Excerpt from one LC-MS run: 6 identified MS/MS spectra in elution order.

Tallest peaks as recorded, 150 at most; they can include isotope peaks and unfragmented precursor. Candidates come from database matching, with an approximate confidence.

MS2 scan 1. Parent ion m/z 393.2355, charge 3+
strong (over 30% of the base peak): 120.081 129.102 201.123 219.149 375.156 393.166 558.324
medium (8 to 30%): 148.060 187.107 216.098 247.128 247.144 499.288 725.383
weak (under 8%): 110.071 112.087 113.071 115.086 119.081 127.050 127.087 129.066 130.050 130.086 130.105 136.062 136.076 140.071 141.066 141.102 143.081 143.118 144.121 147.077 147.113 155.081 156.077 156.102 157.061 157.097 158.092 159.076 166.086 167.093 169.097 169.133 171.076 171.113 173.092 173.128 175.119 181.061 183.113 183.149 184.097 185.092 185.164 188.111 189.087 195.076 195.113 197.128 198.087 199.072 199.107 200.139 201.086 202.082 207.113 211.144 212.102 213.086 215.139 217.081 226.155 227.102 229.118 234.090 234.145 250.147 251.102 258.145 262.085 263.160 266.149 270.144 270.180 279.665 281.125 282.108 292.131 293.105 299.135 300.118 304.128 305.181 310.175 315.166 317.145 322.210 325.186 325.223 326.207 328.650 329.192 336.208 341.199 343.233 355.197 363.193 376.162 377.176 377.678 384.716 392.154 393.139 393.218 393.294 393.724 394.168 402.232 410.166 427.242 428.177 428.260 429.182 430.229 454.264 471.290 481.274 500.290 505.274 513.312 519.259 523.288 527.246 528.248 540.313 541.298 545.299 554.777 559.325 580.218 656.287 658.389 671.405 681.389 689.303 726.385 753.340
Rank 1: KVPKPEPPASK
Conf.: 0.90
Elemental formula: C54H92N14O15 | Precursor error: -1.7 ppm | Cleavages seen: 7 of 10 | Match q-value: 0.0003 | Protein match: Receptor expression-enhancing protein 2 (REEP2, Q2KI30) | Residues the ladder does not order: K1-P3, P5-E6
Fragment annotation: 129.102 = y1-H2O | 499.288 = y5 | 725.383 = y7 | 147.113 = y1 | 130.086 = y1-NH3 | 234.145 = y2 | 726.385 = y7 isotope | 500.290 = y5 isotope | 402.232 = y4 | 363.193 = y7^2+ | 130.105 = y1-H2O isotope | 250.147 = y5^2+ | 481.274 = y5-H2O | 305.181 = y3 | 211.144 = b2-NH3 | 428.260 = b8-H2O^2+ | 427.242 = y8^2+ | 325.223 = b3

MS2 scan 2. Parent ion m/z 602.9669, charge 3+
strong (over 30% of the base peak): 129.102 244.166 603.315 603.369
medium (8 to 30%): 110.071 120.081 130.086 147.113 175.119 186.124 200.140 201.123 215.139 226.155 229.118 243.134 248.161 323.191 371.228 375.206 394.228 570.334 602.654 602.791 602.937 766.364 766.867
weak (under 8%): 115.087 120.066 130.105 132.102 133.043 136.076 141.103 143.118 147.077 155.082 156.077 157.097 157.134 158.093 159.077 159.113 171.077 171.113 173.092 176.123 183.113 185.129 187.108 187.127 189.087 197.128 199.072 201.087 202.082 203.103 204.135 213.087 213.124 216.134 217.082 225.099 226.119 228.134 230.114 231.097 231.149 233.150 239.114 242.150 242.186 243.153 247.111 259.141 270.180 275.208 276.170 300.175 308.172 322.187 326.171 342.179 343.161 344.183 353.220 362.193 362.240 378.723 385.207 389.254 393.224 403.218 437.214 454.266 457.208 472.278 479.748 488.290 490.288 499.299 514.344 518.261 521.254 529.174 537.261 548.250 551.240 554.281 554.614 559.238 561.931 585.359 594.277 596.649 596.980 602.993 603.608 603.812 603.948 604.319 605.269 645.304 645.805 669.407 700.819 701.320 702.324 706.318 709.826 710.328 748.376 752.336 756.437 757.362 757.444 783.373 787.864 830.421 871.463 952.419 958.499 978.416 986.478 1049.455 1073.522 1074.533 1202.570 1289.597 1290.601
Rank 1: FKLESEDSDSVAHSKK
Conf.: 0.99
Elemental formula: C77H123N21O29 | Precursor error: -0.4 ppm | Cleavages seen: 15 of 15 | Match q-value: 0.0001 | Protein match: Phosducin (PDC, P19632) | Residues the ladder does not order: none
Fragment annotation: 129.102 = y1-H2O | 110.071 = imm H | 147.113 = y1 | 120.081 = imm F | 186.124 = b3-H2O^2+ | 766.364 = y14^2+ | 766.867 = y14^2+ isotope | 371.228 = KLE internal | 570.334 = y5 | 130.086 = y1-NH3 | 276.170 = b2 | 499.299 = y4 | 756.437 = y7 | 645.304 = y12^2+ | 362.240 = y3 | 1289.597 = y12 | 645.805 = y12^2+ isotope | 709.826 = y13^2+ | 958.499 = y9 | 130.105 = y1-H2O isotope | 700.819 = y13-H2O^2+ | 308.172 = VAH internal | 710.328 = y13^2+ isotope | 479.748 = y9^2+ | 1073.522 = y10 | 259.141 = b2-NH3 | 1290.601 = y12 isotope | 701.320 = y13-H2O^2+ isotope | 830.421 = y15^2+ | 353.220 = KLE-H2O internal | 757.362 = y14-H2O^2+ | 871.463 = y8 | 537.261 = y10^2+ | 669.407 = y6 | 389.254 = b3 | 1202.570 = y11 | 757.444 = y7 isotope | 1074.533 = y10 isotope | 378.723 = y7^2+ | 275.208 = y2

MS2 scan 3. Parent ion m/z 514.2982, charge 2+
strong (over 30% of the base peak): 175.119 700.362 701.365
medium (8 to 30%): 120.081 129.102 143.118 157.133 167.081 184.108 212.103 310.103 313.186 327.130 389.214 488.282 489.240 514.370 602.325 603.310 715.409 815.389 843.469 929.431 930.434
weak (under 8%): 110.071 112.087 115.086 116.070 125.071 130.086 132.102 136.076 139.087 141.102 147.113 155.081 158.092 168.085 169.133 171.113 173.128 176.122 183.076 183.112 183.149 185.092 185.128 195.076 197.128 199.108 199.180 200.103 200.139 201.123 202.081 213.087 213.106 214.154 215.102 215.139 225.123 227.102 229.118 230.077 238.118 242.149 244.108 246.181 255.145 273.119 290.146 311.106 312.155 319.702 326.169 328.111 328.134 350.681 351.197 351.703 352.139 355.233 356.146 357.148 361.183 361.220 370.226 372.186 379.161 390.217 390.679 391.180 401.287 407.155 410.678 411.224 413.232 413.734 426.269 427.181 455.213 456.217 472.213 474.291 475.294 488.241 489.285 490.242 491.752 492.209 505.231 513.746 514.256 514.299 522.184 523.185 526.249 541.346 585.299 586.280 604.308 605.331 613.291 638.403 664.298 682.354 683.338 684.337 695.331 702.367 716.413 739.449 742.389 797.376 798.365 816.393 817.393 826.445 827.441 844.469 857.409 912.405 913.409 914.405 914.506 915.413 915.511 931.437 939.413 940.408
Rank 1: LAQLLQADR
Conf.: 0.99
Elemental formula: C44H78N14O14 | Precursor error: -0.3 ppm | Cleavages seen: 8 of 8 | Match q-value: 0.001 | Protein match: Cone cGMP-specific 3',5'-cyclic phosphodiesterase subunit alpha' (PDE6C, P16586) | Residues the ladder does not order: none
Fragment annotation: 175.119 = y1 | 602.325 = y5 | 715.409 = y6 | 489.240 = y4 | 157.133 = a2 | 843.469 = y7 | 313.186 = b3 | 185.128 = b2 | 413.232 = y7-H2O^2+ | 914.506 = y8 | 290.146 = y2 | 361.183 = y3 | 826.445 = y7-NH3 | 273.119 = y2-NH3 | 158.092 = y1-NH3 | 716.413 = y6 isotope | 844.469 = y7 isotope | 176.122 = y1 isotope | 472.213 = y4-NH3 | 112.087 = imm R-NH3 | 413.734 = y7-H2O^2+ isotope | 490.242 = y4 isotope | 514.299 = parent^2+ | 585.299 = y5-NH3 | 915.511 = y8 isotope | 355.233 = QLL internal | 827.441 = y7-NH3 isotope | 426.269 = b4

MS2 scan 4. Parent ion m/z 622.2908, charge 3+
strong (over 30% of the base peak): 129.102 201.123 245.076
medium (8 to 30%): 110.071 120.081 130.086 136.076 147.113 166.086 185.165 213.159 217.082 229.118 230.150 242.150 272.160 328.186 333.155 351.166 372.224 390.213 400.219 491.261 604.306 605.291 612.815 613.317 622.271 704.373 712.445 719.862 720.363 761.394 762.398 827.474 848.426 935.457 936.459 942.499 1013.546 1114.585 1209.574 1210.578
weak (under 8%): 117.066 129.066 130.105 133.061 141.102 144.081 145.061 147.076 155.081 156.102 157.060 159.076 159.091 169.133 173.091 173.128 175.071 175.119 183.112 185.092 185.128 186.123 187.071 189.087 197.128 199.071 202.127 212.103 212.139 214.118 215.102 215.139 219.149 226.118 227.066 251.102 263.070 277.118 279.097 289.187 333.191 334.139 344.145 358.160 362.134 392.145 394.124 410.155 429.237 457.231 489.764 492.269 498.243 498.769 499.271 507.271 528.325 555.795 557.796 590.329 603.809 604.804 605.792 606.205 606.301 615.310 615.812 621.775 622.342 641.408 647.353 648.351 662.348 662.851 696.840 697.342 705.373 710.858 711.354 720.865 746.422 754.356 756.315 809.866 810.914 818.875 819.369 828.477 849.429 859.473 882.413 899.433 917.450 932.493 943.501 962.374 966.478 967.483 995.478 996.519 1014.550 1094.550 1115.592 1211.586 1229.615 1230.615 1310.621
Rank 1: DIEDYDTADDALRPQK
Conf.: 0.99
Elemental formula: C78H121N21O32 | Precursor error: +1.0 ppm | Cleavages seen: 13 of 15 | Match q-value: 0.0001 | Protein match: Rhodopsin kinase GRK1 (GRK1, P28327) | Residues the ladder does not order: D1-I2, P14-Q15
Fragment annotation: 201.123 = a2 | 129.102 = y1-H2O | 136.076 = imm Y | 147.113 = y1 | 942.499 = y8 | 229.118 = b2 | 1114.585 = y10 | 712.445 = y6 | 372.224 = y3 | 827.474 = y7 | 130.086 = y1-NH3 | 557.796 = y10^2+ | 1229.615 = y11 | 528.325 = y4 | 943.501 = y8 isotope | 818.875 = y14^2+ | 615.310 = y11^2+ | 202.127 = a2 isotope | 696.840 = y12^2+ | 1115.592 = y10 isotope | 641.408 = y5 | 754.356 = y13^2+ | 130.105 = y1-H2O isotope | 809.866 = y14-H2O^2+ | 996.519 = y9-NH3 | 1230.615 = y11 isotope | 697.342 = y12^2+ isotope | 828.477 = y7 isotope | 507.271 = y9^2+ | 358.160 = b3 | 394.124 = DYD internal | 615.812 = y11^2+ isotope
Likely co-fragmented peptide: KTPVKEPNSENVDISSGGGVTGWK, charge 4, m/z 622.32; its peaks: 230.150 = b2 | 333.191 = y2 | 390.213 = y3 | 491.261 = y4 | 590.329 = y5 | 647.353 = y6 | 704.373 = y7 | 761.394 = y8 | 848.426 = y9 | 935.457 = y10

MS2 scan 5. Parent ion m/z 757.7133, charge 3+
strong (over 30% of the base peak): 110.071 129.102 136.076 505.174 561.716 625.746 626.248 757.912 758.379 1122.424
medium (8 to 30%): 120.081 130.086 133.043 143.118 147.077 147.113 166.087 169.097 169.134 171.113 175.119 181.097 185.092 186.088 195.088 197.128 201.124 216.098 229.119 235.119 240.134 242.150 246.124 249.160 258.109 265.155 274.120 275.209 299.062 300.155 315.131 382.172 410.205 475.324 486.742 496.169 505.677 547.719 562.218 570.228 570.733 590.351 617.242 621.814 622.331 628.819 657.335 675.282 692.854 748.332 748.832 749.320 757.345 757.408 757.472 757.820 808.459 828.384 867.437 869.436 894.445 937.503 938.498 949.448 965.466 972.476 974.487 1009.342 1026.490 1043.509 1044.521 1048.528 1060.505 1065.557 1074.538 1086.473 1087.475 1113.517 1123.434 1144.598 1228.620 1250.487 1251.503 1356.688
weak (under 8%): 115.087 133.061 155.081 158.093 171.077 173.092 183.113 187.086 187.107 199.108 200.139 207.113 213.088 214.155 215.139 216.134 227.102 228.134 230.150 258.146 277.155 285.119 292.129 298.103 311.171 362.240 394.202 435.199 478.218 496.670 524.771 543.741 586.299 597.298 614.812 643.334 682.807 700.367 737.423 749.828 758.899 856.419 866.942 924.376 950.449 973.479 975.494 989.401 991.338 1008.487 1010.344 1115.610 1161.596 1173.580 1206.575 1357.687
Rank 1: KQTIDNSQGAYQEAFDISKK
Conf.: 0.99
Elemental formula: C98H155N27O35 | Precursor error: +0.1 ppm | Cleavages seen: 14 of 19 | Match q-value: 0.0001 | Residues the ladder does not order: K1-N6
Fragment annotation: 136.076 = imm Y | 129.102 = y1-H2O | 937.503 = y8 | 147.113 = y1 | 120.081 = b2-H2O^2+ | 808.459 = y7 | 1043.509 = b10 | 1048.528 = y9-NH3 | 1228.620 = y10 | 972.476 = b9 | 1044.521 = b10 isotope | 1065.557 = y9 | 486.742 = b9^2+ | 130.086 = y1-NH3 | 475.324 = y4 | 1026.490 = b10-NH3 | 590.351 = y5 | 275.209 = y2 | 1356.688 = y12 | 240.134 = b2-NH3 | 737.423 = y6 | 362.240 = y3 | 973.479 = b9 isotope | 394.202 = b7^2+ | 614.812 = y10^2+ | 700.367 = b6 | 1357.687 = y12 isotope | 1206.575 = b11 | 292.129 = GAY internal | 524.771 = y9-NH3^2+

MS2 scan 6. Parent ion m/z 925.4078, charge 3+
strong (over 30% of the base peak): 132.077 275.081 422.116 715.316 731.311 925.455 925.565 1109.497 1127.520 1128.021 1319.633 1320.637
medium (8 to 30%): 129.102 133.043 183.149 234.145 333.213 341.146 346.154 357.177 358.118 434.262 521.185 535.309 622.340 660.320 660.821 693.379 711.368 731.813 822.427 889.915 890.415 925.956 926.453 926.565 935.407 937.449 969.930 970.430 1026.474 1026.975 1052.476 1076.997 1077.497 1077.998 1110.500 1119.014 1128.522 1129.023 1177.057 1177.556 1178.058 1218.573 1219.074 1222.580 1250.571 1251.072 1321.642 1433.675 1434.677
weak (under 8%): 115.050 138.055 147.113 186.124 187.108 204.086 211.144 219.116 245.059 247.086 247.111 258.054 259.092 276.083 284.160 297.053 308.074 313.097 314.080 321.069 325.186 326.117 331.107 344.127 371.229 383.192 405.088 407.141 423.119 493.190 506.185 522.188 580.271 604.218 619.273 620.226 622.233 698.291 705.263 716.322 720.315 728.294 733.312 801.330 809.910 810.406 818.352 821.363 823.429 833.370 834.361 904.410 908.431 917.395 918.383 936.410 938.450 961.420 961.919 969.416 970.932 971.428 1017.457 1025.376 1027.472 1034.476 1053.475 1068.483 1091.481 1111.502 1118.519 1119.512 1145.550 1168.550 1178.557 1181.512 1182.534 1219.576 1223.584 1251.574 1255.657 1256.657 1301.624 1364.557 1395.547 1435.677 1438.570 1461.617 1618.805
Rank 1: NC[+57.0215]M[+15.9949]VTTLC[+57.0215]C[+57.0215]GKNPLGDDEASTTVSK
Conf.: 0.99
Elemental formula: C109H184N32O44S4 | Precursor error: -0.4 ppm | Cleavages seen: 22 of 24 | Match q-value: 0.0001 | Protein match: Rhodopsin (RHO, P02699) | Residues the ladder does not order: N1-C2, G10-K11
Fragment annotation: 1319.633 = y13 | 1109.497 = y11 | 275.081 = b2 | 422.116 = b3 | 1127.520 = y21^2+ | 1128.021 = y21^2+ isotope | 1320.637 = y13 isotope | 1110.500 = y11 isotope | 234.145 = y2 | 969.930 = y18^2+ | 129.102 = y1-H2O | 1128.522 = y21^2+ 2nd isotope | 1433.675 = y14 | 521.185 = b4 | 660.320 = y13^2+ | 1076.997 = y20^2+ | 1077.497 = y20^2+ isotope | 1177.556 = y22^2+ isotope | 970.430 = y18^2+ isotope | 1177.057 = y22^2+ | 937.449 = y9 | 1222.580 = y12 | 1026.474 = y19^2+ | 622.340 = y6 | 1434.677 = y14 isotope | 660.821 = y13^2+ isotope | 1026.975 = y19^2+ isotope | 693.379 = y7 | 1052.476 = y10 | 1250.571 = y23^2+ | 434.262 = y4 | 1251.072 = y23^2+ isotope | 822.427 = y8 | 535.309 = y5 | 1219.074 = y23-CH4SO^2+ isotope | 1321.642 = y13 2nd isotope | 1178.058 = y22^2+ 2nd isotope | 133.043 = imm C(cam) | 346.154 = C[+57.0215]GK internal | 1077.998 = y20^2+ 2nd isotope | 1119.014 = y21-H2O^2+ isotope | 889.915 = y17^2+ | 1218.573 = y23-CH4SO^2+ | 358.118 = b3-CH4SO | 333.213 = y3 | 183.149 = PL-CO internal | 890.415 = y17^2+ isotope | 1129.023 = y21^2+ 3rd isotope | 247.086 = a2 | 1119.512 = y21-H2O^2+ 2nd isotope | 970.932 = y18^2+ 2nd isotope | 1068.483 = y20-NH3^2+ | 506.185 = C[+57.0215]C[+57.0215]GK internal | 147.113 = y1 | 186.124 = GK internal | 1251.574 = y23^2+ 2nd isotope | 1223.584 = y12 isotope | 493.190 = a4 | 1111.502 = y11 2nd isotope | 405.088 = b3-NH3 | 1118.519 = y21-H2O^2+ | 219.116 = M[+15.9949]V-CO internal | 308.074 = C[+57.0215]M[+15.9949] internal | 325.186 = NPL internal | 938.450 = y9 isotope | 1027.472 = y19^2+ 2nd isotope | 423.119 = b3 isotope | 258.054 = b2-NH3 | 1168.550 = y22-NH3^2+ | 407.141 = C[+57.0215]M[+15.9949]V internal | 961.420 = y18-NH3^2+ | 818.352 = b7-H2O | 1053.475 = y10 isotope | 961.919 = y18-NH3^2+ isotope | 1301.624 = y13-H2O | 1219.576 = y23-CH4SO^2+ 2nd isotope | 211.144 = PL internal | 247.111 = M[+15.9949]V internal | 383.192 = PLGD internal | 1618.805 = y16 | 604.218 = b5-H2O | 622.233 = b5 | 1178.557 = y22^2+ 3rd isotope | 971.428 = y18^2+ 3rd isotope | 187.108 = VS internal | 1435.677 = y14 2nd isotope | 823.429 = y8 isotope | 276.083 = b2 isotope | 522.188 = b4 isotope | 321.069 = C[+57.0215]C[+57.0215] internal | 1438.570 = b12-NH3 | 728.294 = b12^2+ | 1091.481 = y11-H2O | 833.370 = b14^2+

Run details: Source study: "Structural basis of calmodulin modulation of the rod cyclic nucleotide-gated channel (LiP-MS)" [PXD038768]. Species sampled: Bos taurus. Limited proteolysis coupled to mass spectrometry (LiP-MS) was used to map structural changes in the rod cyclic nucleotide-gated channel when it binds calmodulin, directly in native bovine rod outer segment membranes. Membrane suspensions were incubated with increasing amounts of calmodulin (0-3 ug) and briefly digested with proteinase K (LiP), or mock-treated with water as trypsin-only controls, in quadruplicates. Conditions of this sample: material: rod outer segment membranes. The proteins had been digested by trypsin. Which instrument and fragmentation? Orbitrap Exploris 480 and HCD.